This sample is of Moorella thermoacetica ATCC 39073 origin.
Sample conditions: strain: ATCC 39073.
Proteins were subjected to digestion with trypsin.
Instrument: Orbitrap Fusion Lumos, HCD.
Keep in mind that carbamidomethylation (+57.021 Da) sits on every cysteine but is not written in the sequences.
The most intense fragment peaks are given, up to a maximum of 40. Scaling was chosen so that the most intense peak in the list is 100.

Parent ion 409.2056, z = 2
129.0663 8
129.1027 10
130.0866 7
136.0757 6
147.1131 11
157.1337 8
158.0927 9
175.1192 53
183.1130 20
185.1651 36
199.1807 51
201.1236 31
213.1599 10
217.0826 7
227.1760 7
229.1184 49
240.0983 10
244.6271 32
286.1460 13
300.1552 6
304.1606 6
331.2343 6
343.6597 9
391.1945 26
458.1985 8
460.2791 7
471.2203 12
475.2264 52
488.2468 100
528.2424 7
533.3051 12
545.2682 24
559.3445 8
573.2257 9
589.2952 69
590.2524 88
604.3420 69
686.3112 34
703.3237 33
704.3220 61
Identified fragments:
175.1192,y1
304.1606,y2
391.1945,y3
488.2468,y4
244.6271,y4²⁺
589.2952,y5
704.3220,y6
229.1184,b2
158.0927,y1-NH3
471.2203,y4-NH3
686.3112,y6-H2O
343.6597,y6-H2O²⁺
201.1236,a2
217.0826,int. DT
Interpretation: LDTPSER
Reliability: 99%
Modifications: none
Formula: C33H56N10O14
Calculated mass: 816.3977 Da
Mass error: -1.3 ppm
Bond coverage: 6 of 6
Observed mass: 816.397 Da
Order not shown by the fragments: none